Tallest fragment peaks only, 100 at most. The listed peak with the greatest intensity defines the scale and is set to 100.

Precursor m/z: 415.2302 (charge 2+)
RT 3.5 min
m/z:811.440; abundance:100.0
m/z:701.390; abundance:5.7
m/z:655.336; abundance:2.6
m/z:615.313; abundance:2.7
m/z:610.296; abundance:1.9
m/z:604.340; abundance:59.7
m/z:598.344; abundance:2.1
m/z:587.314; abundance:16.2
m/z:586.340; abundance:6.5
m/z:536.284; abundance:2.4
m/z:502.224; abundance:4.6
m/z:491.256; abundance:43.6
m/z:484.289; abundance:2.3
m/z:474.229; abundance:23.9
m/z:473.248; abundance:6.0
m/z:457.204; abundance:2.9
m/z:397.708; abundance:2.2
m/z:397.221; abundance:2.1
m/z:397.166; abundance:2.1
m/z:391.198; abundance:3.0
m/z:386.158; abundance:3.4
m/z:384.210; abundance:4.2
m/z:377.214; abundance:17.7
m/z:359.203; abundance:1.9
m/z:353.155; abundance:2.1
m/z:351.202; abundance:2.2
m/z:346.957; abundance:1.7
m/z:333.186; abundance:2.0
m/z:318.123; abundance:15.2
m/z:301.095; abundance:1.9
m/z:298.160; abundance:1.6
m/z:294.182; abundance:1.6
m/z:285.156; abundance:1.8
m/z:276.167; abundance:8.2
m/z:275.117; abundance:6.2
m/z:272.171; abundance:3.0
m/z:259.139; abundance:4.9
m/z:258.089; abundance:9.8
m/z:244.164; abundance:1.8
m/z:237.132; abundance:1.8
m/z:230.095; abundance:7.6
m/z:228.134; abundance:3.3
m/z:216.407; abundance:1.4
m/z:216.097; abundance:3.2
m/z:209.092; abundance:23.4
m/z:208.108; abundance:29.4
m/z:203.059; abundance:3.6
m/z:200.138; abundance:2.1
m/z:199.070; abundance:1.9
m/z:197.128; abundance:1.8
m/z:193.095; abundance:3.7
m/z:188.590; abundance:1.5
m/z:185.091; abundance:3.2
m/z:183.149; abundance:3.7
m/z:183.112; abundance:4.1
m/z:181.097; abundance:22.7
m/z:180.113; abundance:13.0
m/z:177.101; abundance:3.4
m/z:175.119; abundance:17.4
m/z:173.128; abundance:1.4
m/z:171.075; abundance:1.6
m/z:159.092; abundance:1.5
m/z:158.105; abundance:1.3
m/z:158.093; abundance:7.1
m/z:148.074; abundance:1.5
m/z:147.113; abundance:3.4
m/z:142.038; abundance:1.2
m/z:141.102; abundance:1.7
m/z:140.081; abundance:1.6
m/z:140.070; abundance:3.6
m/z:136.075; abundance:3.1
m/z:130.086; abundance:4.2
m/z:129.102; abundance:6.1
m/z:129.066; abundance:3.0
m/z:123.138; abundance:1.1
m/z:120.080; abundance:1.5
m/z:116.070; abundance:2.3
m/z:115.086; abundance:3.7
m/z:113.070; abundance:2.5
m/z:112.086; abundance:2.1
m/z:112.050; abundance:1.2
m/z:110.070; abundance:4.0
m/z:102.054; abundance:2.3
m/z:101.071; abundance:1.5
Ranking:
  QPLNTTR	near certain, 99%
Modifications: none
Formula: C34H60N12O12
Precursor mass error: +0.6 ppm
Explained intensity: 49%
Bonds covered: 6 of 6
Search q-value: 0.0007
Measured neutral mass: 828.446 Da
Order not shown by the fragments: none
Labelled peaks: 101.071 = a(1); 112.086 = immonium R-NH3; 158.093 = y(1)-NH3; 175.119 = y(1); 200.138 = internal-LN-CO; 208.108 = b(2)-H2O; 209.092 = b(2)-NH3; 216.097 = internal-NT; 228.134 = internal-LN; 237.132 = y(4)-H2O(2+); 259.139 = y(2)-NH3; 276.167 = y(2); 351.202 = y(6)(2+); 359.203 = y(3)-H2O; 377.214 = y(3); 473.248 = y(4)-H2O; 474.229 = y(4)-NH3; 491.256 = y(4); 536.284 = b(5)-H2O; 586.340 = y(5)-H2O; 587.314 = y(5)-NH3; 604.340 = y(5); 655.336 = b(6); 701.390 = y(6)

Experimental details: Digestion was done with trypsin. Run on Orbitrap Fusion Lumos.